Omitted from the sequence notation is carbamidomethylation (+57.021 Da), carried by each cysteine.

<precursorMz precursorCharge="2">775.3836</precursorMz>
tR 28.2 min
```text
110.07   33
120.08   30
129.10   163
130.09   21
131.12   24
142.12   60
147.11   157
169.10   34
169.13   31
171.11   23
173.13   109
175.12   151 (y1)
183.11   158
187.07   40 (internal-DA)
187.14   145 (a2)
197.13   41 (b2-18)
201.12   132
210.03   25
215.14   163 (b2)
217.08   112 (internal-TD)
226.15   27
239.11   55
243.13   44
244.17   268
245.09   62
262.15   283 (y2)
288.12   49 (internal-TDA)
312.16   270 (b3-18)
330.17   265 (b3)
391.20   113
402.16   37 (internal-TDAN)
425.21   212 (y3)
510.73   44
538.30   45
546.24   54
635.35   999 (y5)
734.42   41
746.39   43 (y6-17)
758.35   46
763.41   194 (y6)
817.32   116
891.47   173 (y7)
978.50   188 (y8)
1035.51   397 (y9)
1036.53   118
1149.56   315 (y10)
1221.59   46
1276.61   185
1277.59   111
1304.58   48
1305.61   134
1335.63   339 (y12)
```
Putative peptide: ITDANGSQQPLYSR [firm, 99%]
Mods: none | Chemical formula: C65H104N20O24 | Calculated mass: 1548.7532 Da | Bond coverage: 11 of 13 | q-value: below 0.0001 | Source protein: PDZ domain-containing protein (PANT1444_LOCUS1684, A0A7S0DYT5) | Location: 308-321 | Protein's organism: Phaeocystis antarctica | Stretches of unproven order: I1-T2, P10-L11

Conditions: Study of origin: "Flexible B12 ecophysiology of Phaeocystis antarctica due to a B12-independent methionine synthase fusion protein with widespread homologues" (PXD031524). The sample derives from Phaeocystis antarctica. enzyme=trypsin. Tandem mass spectra were obtained on Q Exactive.